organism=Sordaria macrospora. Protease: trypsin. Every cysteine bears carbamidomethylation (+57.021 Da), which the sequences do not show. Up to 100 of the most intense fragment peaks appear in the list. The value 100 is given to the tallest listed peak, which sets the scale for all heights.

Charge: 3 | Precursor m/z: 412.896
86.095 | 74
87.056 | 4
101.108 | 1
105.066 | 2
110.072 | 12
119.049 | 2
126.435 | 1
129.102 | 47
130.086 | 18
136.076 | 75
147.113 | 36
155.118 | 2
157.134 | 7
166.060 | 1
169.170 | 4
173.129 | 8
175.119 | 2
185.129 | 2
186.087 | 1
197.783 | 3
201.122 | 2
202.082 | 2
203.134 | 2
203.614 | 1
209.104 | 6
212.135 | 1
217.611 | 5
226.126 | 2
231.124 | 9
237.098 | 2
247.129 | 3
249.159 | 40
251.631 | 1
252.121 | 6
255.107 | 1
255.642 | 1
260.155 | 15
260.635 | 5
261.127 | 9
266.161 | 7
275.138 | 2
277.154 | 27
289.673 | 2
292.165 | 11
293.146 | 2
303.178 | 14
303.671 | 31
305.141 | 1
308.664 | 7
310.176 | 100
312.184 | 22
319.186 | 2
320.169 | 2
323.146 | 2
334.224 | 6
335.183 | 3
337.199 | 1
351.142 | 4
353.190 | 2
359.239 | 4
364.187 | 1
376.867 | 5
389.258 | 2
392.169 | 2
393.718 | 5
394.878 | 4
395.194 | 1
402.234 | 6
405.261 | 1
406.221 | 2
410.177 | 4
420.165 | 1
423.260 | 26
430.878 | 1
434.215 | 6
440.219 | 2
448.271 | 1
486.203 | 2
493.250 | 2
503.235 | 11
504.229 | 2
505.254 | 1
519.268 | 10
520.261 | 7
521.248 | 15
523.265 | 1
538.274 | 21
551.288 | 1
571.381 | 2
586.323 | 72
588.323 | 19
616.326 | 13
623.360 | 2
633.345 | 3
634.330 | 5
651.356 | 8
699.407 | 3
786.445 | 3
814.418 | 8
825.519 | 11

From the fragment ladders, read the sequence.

Precursor neutral mass is 1235.666 Da (m/z 412.896, charge state 3+).

y ladder from the C-terminus, baseline water + proton = 19.018:
y1 147.113: +128.095 = K
y2 310.176: +163.063 = Y
y3 423.260: +113.084 = L/I
y4 586.323: +163.063 = Y
y5 699.407: +113.084 = L/I
y6 786.445: +87.038 = S
Gap from the last y ion to MH+: 450.23 = a gap of unknown composition

b ions in order from the N-terminus, measured from a proton (1.007):
b2 266.161: +265.154 = a gap that fits H + K (order open)
b3 337.199: +71.038 = A
b5 538.274: +201.075 = a gap that fits N + S (order open)
b6 651.356: +113.082 = L/I
b7 814.418: +163.062 = Y
From the last b ion up to MH+ less water: 404.24 = a gap of unknown composition

Across the two ladders, b 337.199 to the complement of y 786.445: 114.04 = N

These steps get as far as [265.154]ANSLYLYK, leaving the gaps open. L is written for L/I.

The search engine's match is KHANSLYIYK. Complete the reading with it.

Gap 265.154 -> KH (265.154)
Whole peptide: calculated 1235.666 Da, measured 1235.666.

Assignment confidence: secure, 99%
Fragment ions: imm L/I = 86.095, imm N = 87.056, a1+ = 101.108, imm H = 110.072, y1-H2O+ = 129.102, y1-NH3+ = 130.086, imm Y = 136.076, y1+ = 147.113, SL-CO internal = 173.129, AN internal = 186.087, SL internal = 201.122, NS internal = 202.082, HA internal = 209.104, y3++ = 212.135, b4-NH3++ = 217.611, b4++ = 226.126, LY-CO internal = 249.159, b5-H2O++ = 260.635, b5-NH3++ = 261.127, b2+ = 266.161, LY internal = 277.154, y2-H2O+ = 292.165, y2-NH3+ = 293.146, y2+ = 310.176, b3-H2O+ = 319.186, b3-NH3+ = 320.169, HAN internal = 323.146, b3+ = 337.199, SLY internal = 364.187, HANS internal = 410.177, y3+ = 423.260, b4-NH3+ = 434.215, YIY internal = 440.219, b5-H2O+ = 520.261, b5-NH3+ = 521.248, b5+ = 538.274, y4+ = 586.323, a6+ = 623.360, b6-H2O+ = 633.345, b6-NH3+ = 634.330, b6+ = 651.356, y5+ = 699.407, y6+ = 786.445, b7+ = 814.418